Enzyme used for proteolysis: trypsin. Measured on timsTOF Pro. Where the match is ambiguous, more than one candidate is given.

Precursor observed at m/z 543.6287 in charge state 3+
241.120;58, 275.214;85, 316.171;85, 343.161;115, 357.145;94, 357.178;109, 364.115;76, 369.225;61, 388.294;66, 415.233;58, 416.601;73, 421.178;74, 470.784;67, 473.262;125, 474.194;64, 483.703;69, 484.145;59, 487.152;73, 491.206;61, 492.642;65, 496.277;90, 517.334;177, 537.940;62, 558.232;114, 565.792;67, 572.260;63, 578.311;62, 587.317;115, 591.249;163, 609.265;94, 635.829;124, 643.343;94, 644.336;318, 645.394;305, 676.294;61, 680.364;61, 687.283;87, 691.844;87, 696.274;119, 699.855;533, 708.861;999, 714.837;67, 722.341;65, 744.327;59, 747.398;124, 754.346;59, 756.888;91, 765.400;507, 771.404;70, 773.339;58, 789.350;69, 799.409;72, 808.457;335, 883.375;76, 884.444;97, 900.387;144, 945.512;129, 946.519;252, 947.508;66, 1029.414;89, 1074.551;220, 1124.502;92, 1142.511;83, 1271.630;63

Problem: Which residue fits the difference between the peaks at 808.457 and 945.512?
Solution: A difference of 137.055 is observed; it matches histidine (H), residue mass 137.059.

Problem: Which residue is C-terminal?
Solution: Lysine, K.

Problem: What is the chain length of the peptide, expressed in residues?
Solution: Residues: 13.

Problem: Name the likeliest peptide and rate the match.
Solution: VLENVEHYQELKK
Match probability: 0.99

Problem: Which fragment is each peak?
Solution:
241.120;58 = none, 275.214;85 = none, 316.171;85 = none, 343.161;115 = int(ENV), 357.145;94 = none, 357.178;109 = int(LEN), 364.115;76 = none, 369.225;61 = none, 388.294;66 = y3, 415.233;58 = none, 416.601;73 = none, 421.178;74 = none, 470.784;67 = none, 473.262;125 = y7++, 474.194;64 = none, 483.703;69 = none, 484.145;59 = none, 487.152;73 = none, 491.206;61 = none, 492.642;65 = none, 496.277;90 = none, 517.334;177 = y4, 537.940;62 = none, 558.232;114 = int(EHYQ), 565.792;67 = none, 572.260;63 = none, 578.311;62 = y9-H2O++, 587.317;115 = y9++, 591.249;163 = none, 609.265;94 = none, 635.829;124 = y10-NH3++, 643.343;94 = none, 644.336;318 = y10++, 645.394;305 = y5, 676.294;61 = none, 680.364;61 = none, 687.283;87 = none, 691.844;87 = none, 696.274;119 = none, 699.855;533 = y11-H2O++, 708.861;999 = y11++, 714.837;67 = none, 722.341;65 = none, 744.327;59 = none, 747.398;124 = none, 754.346;59 = none, 756.888;91 = y12-NH3++, 765.400;507 = y12++, 771.404;70 = none, 773.339;58 = none, 789.350;69 = none, 799.409;72 = none, 808.457;335 = y6, 883.375;76 = none, 884.444;97 = none, 900.387;144 = none, 945.512;129 = y7, 946.519;252 = none, 947.508;66 = none, 1029.414;89 = none, 1074.551;220 = y8, 1124.502;92 = none, 1142.511;83 = none, 1271.630;63 = none

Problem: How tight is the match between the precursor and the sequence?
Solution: The calculated m/z is 543.6263, so the error is +4.5 ppm.

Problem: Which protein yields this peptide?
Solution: Alpha-1,3/1,6-mannosyltransferase ALG2 (ALG2, Q9H553), residues 274 to 286.